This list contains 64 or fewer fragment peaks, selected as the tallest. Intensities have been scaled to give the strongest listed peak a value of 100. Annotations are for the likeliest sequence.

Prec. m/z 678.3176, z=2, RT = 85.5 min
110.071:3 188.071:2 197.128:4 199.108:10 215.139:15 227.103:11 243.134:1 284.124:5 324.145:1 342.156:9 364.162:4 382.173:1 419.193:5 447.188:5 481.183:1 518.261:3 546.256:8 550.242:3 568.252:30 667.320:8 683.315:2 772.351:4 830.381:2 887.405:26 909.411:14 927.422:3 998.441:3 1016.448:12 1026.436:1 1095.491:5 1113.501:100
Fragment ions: 110.07: immonium H, 197.13: internal-VP, 199.11: internal-PE-CO, 215.14: a2, 227.10: internal-PE, 243.13: b2, 284.12: internal-PEG, 324.15: y2-H2O, 342.16: y2, 364.16: internal-PEH, 447.19: internal-PEGY, 546.26: internal-PEGYV, 550.24: y4-H2O, 568.25: y4, 667.32: y5, 830.38: y6, 887.41: y7, 998.44: y8-H2O, 1016.45: y8, 1095.49: y9-H2O, 1113.50: y9
Candidates, best first: {"EIPEGYVPEHW": "99%"}
Mods: none | Formula: C64H86N14O19 | Calculated mass: 1354.6194 Da | Precursor mass error: +0.9 ppm | Explained intensity: 88% | Bond coverage: 7 of 10 | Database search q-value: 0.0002 | Source protein: NADH dehydrogenase [ubiquinone] 1 beta subcomplex subunit 5, mitochondrial (NDUFB5, O43674) | Residues: 100-110 | Organism: Homo sapiens | Observed mass: 1354.621 Da | Order not fixed by the main ion series: E1-I2, P8-E9, H10-W11

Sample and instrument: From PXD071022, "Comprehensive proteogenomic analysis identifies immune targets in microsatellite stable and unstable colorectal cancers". organism=Homo sapiens. The sample: material: primary tumor tissue (large intestine); clinical group: colorectal adenocarcinoma; extract: HLA class I peptides (W6/32 immunoprecipitation). Peptides analyzed as is, no protease digest. Instrument of acquisition: Orbitrap Ascend.